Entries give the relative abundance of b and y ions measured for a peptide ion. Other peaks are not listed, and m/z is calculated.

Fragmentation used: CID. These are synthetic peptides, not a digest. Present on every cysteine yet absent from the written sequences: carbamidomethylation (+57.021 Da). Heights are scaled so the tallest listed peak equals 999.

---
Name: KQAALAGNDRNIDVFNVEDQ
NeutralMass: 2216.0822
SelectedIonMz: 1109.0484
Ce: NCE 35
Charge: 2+
peaks:
- {mz: 490.21, intensity: 30, annotation: "y4"}
- {mz: 512.32, intensity: 20, annotation: "b5"}
- {mz: 583.36, intensity: 40, annotation: "b6"}
- {mz: 604.26, intensity: 20, annotation: "y5"}
- {mz: 684.35, intensity: 30, annotation: "b13²⁺"}
- {mz: 733.89, intensity: 30, annotation: "b14²⁺"}
- {mz: 751.33, intensity: 50, annotation: "y6"}
- {mz: 807.42, intensity: 60, annotation: "b15²⁺"}
- {mz: 850.39, intensity: 70, annotation: "y7"}
- {mz: 864.44, intensity: 140, annotation: "b16²⁺"}
- {mz: 869.45, intensity: 100, annotation: "b9"}
- {mz: 913.98, intensity: 320, annotation: "b17²⁺"}
- {mz: 965.42, intensity: 20, annotation: "y8"}
- {mz: 978.50, intensity: 260, annotation: "b18²⁺"}
- {mz: 1025.55, intensity: 30, annotation: "b10"}
- {mz: 1036.01, intensity: 999, annotation: "b19²⁺"}
- {mz: 1045.00, intensity: 60, annotation: "y19²⁺"}
- {mz: 1078.51, intensity: 10, annotation: "y9"}
- {mz: 1139.59, intensity: 30, annotation: "b11"}
- {mz: 1252.68, intensity: 100, annotation: "b12"}
- {mz: 1348.65, intensity: 110, annotation: "y11"}
- {mz: 1367.70, intensity: 280, annotation: "b13"}
- {mz: 1463.68, intensity: 20, annotation: "y12"}
- {mz: 1466.77, intensity: 180, annotation: "b14"}
- {mz: 1577.72, intensity: 20, annotation: "y13"}
- {mz: 1613.84, intensity: 90, annotation: "b15"}
- {mz: 1634.74, intensity: 70, annotation: "y14"}
- {mz: 1705.78, intensity: 60, annotation: "y15"}
- {mz: 1727.88, intensity: 20, annotation: "b16"}
- {mz: 1818.86, intensity: 20, annotation: "y16"}
- {mz: 1889.90, intensity: 20, annotation: "y17"}
- {mz: 1960.94, intensity: 30, annotation: "y18"}

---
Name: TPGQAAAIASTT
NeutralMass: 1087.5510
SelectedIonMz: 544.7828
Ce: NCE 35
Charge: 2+
peaks:
- {mz: 199.11, intensity: 91, annotation: "b2"}
- {mz: 221.11, intensity: 182, annotation: "y2"}
- {mz: 308.15, intensity: 272, annotation: "y3"}
- {mz: 379.18, intensity: 363, annotation: "y4"}
- {mz: 492.27, intensity: 636, annotation: "y5"}
- {mz: 563.30, intensity: 182, annotation: "y6"}
- {mz: 597.30, intensity: 272, annotation: "b7"}
- {mz: 710.38, intensity: 999, annotation: "b8"}
- {mz: 781.42, intensity: 545, annotation: "b9"}
- {mz: 868.45, intensity: 363, annotation: "b10"}
- {mz: 969.50, intensity: 272, annotation: "b11"}

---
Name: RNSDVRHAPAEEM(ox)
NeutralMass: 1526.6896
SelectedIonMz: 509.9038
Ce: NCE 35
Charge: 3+
peaks:
- {mz: 166.05, intensity: 70, annotation: "y1"}
- {mz: 295.10, intensity: 50, annotation: "y2"}
- {mz: 364.69, intensity: 30, annotation: "b6²⁺"}
- {mz: 433.22, intensity: 110, annotation: "b7²⁺"}
- {mz: 468.74, intensity: 470, annotation: "b8²⁺"}
- {mz: 473.21, intensity: 789, annotation: "b4"}
- {mz: 478.72, intensity: 40, annotation: "y8²⁺"}
- {mz: 495.18, intensity: 40, annotation: "y4"}
- {mz: 517.27, intensity: 20, annotation: "b9²⁺"}
- {mz: 528.25, intensity: 999, annotation: "y9²⁺"}
- {mz: 552.79, intensity: 200, annotation: "b10²⁺"}
- {mz: 585.76, intensity: 20, annotation: "y10²⁺"}
- {mz: 592.23, intensity: 180, annotation: "y5"}
- {mz: 617.31, intensity: 759, annotation: "b11²⁺"}
- {mz: 663.27, intensity: 50, annotation: "y6"}
- {mz: 681.83, intensity: 679, annotation: "b12²⁺"}
- {mz: 800.32, intensity: 20, annotation: "y7"}

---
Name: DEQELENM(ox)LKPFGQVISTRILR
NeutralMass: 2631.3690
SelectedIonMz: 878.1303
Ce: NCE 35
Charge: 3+
peaks:
- {mz: 373.14, intensity: 65, annotation: "b3"}
- {mz: 401.29, intensity: 22, annotation: "y3"}
- {mz: 429.78, intensity: 22, annotation: "y7²⁺"}
- {mz: 502.18, intensity: 109, annotation: "b4"}
- {mz: 571.85, intensity: 87, annotation: "y10²⁺"}
- {mz: 615.26, intensity: 65, annotation: "b5"}
- {mz: 645.39, intensity: 87, annotation: "y11²⁺"}
- {mz: 672.31, intensity: 43, annotation: "b11²⁺"}
- {mz: 693.91, intensity: 999, annotation: "y12²⁺"}
- {mz: 744.30, intensity: 130, annotation: "b6"}
- {mz: 745.47, intensity: 43, annotation: "y6"}
- {mz: 757.96, intensity: 261, annotation: "y13²⁺"}
- {mz: 774.36, intensity: 43, annotation: "b13²⁺"}
- {mz: 814.50, intensity: 239, annotation: "y14²⁺"}
- {mz: 838.39, intensity: 87, annotation: "b14²⁺"}
- {mz: 858.35, intensity: 217, annotation: "b7"}
- {mz: 858.55, intensity: 43, annotation: "y7"}
- {mz: 888.02, intensity: 65, annotation: "y15²⁺"}
- {mz: 945.04, intensity: 174, annotation: "y16²⁺"}
- {mz: 957.62, intensity: 22, annotation: "y8"}
- {mz: 987.98, intensity: 43, annotation: "b17²⁺"}
- {mz: 1005.38, intensity: 87, annotation: "b8"}
- {mz: 1009.56, intensity: 413, annotation: "y17²⁺"}
- {mz: 1066.11, intensity: 304, annotation: "y18²⁺"}
- {mz: 1118.47, intensity: 87, annotation: "b9"}
- {mz: 1130.63, intensity: 109, annotation: "y19²⁺"}
- {mz: 1194.66, intensity: 43, annotation: "y20²⁺"}
- {mz: 1229.64, intensity: 65, annotation: "b21²⁺"}

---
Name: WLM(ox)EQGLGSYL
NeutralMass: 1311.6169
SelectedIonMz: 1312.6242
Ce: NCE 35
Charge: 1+
peaks:
- {mz: 382.20, intensity: 11, annotation: "y3"}
- {mz: 447.21, intensity: 43, annotation: "b3"}
- {mz: 552.30, intensity: 21, annotation: "y5"}
- {mz: 576.25, intensity: 64, annotation: "b4"}
- {mz: 609.32, intensity: 43, annotation: "y6"}
- {mz: 704.31, intensity: 247, annotation: "b5"}
- {mz: 737.38, intensity: 107, annotation: "y7"}
- {mz: 761.33, intensity: 107, annotation: "b6"}
- {mz: 866.43, intensity: 75, annotation: "y8"}
- {mz: 874.41, intensity: 505, annotation: "b7"}
- {mz: 931.43, intensity: 204, annotation: "b8"}
- {mz: 1013.46, intensity: 215, annotation: "y9"}
- {mz: 1018.47, intensity: 451, annotation: "b9"}
- {mz: 1126.54, intensity: 21, annotation: "y10"}
- {mz: 1181.53, intensity: 999, annotation: "b10"}

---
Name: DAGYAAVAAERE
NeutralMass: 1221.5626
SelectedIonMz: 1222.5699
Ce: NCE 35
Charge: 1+
peaks:
- {mz: 549.23, intensity: 20, annotation: "b6"}
- {mz: 575.28, intensity: 20, annotation: "y5"}
- {mz: 648.30, intensity: 10, annotation: "b7"}
- {mz: 674.35, intensity: 10, annotation: "y6"}
- {mz: 719.34, intensity: 10, annotation: "b8"}
- {mz: 816.42, intensity: 20, annotation: "y8"}
- {mz: 979.48, intensity: 20, annotation: "y9"}
- {mz: 1036.51, intensity: 40, annotation: "y10"}
- {mz: 1075.52, intensity: 280, annotation: "b11"}
- {mz: 1107.54, intensity: 999, annotation: "y11"}